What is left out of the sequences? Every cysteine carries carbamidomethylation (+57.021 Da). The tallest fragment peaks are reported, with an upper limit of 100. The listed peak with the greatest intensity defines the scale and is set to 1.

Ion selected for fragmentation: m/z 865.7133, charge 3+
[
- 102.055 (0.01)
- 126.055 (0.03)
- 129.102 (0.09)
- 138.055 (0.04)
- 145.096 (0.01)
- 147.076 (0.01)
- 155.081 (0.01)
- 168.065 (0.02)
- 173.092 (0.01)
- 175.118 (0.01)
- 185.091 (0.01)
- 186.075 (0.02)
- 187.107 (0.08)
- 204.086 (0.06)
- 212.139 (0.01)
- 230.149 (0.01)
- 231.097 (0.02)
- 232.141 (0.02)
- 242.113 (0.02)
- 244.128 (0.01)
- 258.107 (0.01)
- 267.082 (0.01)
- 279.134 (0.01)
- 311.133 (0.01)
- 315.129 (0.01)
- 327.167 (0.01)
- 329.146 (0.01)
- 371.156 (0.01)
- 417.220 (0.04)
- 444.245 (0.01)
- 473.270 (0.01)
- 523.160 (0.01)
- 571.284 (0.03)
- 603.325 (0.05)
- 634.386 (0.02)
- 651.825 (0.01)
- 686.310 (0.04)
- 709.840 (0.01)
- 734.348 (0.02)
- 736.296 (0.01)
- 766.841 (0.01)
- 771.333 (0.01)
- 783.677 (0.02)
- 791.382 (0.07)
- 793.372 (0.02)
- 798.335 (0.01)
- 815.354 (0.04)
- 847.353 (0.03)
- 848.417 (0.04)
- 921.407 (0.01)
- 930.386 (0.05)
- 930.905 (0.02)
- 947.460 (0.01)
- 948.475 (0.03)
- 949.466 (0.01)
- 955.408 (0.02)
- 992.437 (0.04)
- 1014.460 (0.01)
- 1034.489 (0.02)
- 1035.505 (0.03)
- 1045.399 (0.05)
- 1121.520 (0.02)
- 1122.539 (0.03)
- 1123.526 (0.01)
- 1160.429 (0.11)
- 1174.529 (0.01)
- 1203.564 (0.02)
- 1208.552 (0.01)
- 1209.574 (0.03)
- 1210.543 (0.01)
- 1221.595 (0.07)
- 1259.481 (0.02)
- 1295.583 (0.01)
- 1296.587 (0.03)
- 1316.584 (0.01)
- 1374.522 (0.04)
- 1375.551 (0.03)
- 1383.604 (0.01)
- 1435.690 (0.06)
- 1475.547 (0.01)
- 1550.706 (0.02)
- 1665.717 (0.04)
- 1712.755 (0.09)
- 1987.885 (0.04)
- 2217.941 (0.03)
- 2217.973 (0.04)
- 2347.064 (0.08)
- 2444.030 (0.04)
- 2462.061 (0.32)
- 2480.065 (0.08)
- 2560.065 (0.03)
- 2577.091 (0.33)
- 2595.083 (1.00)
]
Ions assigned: 736.296: y6, 992.437: y8 +KQ, 1221.595: y10 +TK, 1435.690: y12 +VD, 1550.706: y13 +D, 1665.717: y14 +D, 955.408: y16++ +ED, 571.284: b5, 686.310: b6 +D, 815.354: b7 +E, 930.386: b8 +D, 1045.399: b9 +D, 1160.429: b10 +D, 1259.481: b11 +V, 1374.522: b12 +D, 1987.885: b17, 2217.973: b19 +TE, 2347.064: b20 +E, 2462.061: b21 +D, 1203.564: y10-H2O, 709.840: y12-NH3++, 798.335: b7-NH3, 921.407: b16-H2O++, 2444.030: b21-H2O, 444.245: int(VDTK), 473.270: int(DTKK), 102.055: imm. E
Top hit: RVAEDDEDDDVDTKKQKTEEDD
Estimated probability: 0.99
Calculated mass: 2594.1104 Da; Intensity explained: 30%; Observed mass: 2594.118 Da

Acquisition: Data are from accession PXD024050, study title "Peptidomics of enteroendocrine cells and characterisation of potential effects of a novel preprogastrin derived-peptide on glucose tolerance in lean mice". Taxonomy: Mus musculus. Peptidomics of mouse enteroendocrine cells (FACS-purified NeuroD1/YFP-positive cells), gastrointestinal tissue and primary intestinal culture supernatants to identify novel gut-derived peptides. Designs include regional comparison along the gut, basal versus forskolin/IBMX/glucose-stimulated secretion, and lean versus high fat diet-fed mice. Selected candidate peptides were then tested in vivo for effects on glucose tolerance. The workflow contained no protease digestion step. The experiment used Q Exactive as its mass spectrometer.